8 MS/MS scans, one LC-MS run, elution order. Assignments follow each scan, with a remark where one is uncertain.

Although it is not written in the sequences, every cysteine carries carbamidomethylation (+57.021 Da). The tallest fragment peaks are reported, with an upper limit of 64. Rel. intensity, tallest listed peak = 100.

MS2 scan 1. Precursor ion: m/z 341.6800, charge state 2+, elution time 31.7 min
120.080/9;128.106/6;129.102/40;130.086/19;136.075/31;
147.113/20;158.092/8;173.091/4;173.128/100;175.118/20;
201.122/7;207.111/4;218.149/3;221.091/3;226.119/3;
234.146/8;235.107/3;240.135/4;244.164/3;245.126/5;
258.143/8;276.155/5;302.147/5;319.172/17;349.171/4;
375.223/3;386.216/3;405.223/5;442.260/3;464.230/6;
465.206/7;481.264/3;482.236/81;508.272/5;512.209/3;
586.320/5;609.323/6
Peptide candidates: no confident match

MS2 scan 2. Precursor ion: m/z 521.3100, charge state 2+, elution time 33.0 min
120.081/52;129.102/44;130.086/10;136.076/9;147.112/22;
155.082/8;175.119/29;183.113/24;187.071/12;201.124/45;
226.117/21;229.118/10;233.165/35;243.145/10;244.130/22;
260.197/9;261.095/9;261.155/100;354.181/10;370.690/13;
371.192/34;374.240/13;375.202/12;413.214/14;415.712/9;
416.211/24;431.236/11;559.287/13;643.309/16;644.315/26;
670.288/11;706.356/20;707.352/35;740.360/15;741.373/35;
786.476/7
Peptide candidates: unidentified

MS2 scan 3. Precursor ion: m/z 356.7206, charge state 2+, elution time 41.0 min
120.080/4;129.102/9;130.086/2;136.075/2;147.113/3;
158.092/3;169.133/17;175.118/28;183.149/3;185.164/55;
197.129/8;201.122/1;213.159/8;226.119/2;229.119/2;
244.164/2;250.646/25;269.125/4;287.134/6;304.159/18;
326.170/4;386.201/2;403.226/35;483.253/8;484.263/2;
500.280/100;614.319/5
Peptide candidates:
1. KPAATPK (outside chance)
Fragment matches: [(129.10, "y1-H2O"), (130.09, "y1-NH3"), (147.11, "y1"), (244.16, "y2")]

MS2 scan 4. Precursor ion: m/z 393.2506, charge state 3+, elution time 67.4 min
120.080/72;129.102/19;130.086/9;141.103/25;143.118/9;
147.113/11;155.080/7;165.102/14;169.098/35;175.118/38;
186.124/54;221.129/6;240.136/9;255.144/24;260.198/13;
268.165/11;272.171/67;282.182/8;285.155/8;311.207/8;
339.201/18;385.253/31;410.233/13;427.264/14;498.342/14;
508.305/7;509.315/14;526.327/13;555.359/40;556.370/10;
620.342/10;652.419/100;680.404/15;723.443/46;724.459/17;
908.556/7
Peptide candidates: unknown

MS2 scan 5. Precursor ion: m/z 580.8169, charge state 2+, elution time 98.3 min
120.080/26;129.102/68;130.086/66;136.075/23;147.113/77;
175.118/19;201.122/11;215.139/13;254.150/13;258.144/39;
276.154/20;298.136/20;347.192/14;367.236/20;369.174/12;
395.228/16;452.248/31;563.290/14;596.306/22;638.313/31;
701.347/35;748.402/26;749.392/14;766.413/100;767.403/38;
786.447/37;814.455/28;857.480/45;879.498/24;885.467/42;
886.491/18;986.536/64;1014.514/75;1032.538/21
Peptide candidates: no peptide assigned

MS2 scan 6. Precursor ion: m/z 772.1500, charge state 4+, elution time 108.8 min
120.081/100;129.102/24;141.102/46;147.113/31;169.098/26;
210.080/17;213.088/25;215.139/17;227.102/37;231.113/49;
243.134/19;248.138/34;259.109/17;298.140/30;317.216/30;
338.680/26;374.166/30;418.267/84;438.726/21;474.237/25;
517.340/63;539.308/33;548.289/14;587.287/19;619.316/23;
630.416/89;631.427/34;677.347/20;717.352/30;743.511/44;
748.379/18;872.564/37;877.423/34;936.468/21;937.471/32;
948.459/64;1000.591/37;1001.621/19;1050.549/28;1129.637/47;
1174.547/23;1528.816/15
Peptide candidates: none found

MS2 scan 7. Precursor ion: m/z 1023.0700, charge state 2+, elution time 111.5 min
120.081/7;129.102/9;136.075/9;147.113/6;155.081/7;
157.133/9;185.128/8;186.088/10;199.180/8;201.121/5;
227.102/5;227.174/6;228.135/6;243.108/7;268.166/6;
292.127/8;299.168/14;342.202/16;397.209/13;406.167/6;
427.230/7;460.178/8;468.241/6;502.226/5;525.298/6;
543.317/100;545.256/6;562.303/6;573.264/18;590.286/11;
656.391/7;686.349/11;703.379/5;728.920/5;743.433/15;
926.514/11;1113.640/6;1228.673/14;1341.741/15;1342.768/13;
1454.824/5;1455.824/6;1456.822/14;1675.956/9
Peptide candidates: no confident match

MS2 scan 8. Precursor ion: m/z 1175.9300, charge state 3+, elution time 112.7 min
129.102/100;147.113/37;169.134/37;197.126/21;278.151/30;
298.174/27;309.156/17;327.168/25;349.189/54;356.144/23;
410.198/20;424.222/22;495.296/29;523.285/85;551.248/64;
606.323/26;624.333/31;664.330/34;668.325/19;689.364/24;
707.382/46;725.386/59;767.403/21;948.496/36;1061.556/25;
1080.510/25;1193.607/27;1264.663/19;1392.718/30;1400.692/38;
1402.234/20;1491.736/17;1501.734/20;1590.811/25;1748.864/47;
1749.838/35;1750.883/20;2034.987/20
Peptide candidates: no reliable match

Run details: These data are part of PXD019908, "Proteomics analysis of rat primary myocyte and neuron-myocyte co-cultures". This sample is of Rattus norvegicus origin. The study asks how sympathetic neurons affect cardiomyocyte network dynamics and conduction, using neonatal rat cardiomyocyte monocultures and sympathetic stellate neuron–cardiomyocyte co-cultures. Label-free proteomics compared co-cultures with myocyte monocultures. Only the co-culture runs are in this set. Protein cleavage by trypsin. Instrument used: Q Exactive.